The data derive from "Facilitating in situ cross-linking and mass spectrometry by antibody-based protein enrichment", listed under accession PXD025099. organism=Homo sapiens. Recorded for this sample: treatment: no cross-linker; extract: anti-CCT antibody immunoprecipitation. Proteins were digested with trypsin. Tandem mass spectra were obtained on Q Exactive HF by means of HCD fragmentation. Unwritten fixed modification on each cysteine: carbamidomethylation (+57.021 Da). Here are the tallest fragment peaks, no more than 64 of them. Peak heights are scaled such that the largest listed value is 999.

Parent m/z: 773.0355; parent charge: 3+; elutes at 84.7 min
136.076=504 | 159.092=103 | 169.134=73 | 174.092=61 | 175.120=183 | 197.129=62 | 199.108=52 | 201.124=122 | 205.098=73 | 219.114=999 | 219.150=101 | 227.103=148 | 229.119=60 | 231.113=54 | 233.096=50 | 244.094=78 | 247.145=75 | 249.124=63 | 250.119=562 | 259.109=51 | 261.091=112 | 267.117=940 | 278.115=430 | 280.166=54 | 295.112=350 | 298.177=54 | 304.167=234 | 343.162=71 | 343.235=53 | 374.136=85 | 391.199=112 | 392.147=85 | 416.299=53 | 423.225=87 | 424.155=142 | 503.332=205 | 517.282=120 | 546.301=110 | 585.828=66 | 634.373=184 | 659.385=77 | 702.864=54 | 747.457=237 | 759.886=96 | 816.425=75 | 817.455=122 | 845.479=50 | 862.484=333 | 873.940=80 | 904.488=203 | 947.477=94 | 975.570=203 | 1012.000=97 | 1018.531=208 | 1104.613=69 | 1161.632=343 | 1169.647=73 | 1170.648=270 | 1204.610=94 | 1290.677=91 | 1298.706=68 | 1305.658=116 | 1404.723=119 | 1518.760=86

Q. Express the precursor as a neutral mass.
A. By the relation M = (m/z − 1.00728) × 3, M is 2316.085 Da.

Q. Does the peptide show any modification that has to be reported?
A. Modifications to report: none.

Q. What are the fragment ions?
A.
267.12  a(2)+
136.08  imm. Y
295.11  b(2)+
1161.63  y(10)+
862.48  y(7)+
747.46  y(6)+
503.33  y(4)+
975.57  y(8)+
634.37  y(5)+
175.12  y(1)+
424.16  b(3)+
201.12  int(SL)
1404.72  y(12)+
261.09  int(ME)
1012.00  y(17)++
759.89  y(13)++
947.48  y(16)++
1290.68  y(11)+
1518.76  y(13)+
374.14  int(EFD-H2O)
392.15  int(EFD)
873.94  y(15)++
244.09  int(NE)
816.43  y(14)++
343.16  int(DLN)
1104.61  y(9)+
229.12  int(DL)
702.86  y(12)++
416.30  y(3)+
233.10  int(ME-CO)

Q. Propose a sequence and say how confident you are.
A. YMEFDLNNEGEIDLMSLKR, confident, 99%

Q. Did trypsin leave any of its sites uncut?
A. 1 altogether: after K18.

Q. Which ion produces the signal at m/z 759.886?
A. m/z 759.886 is identified as y(13)++, representing the last 13 residues (NNEGEIDLMSLKR), charge 2+.

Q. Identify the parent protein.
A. Allograft inflammatory factor 1-like (AIF1L, Q9BQI0), residues 56 to 74.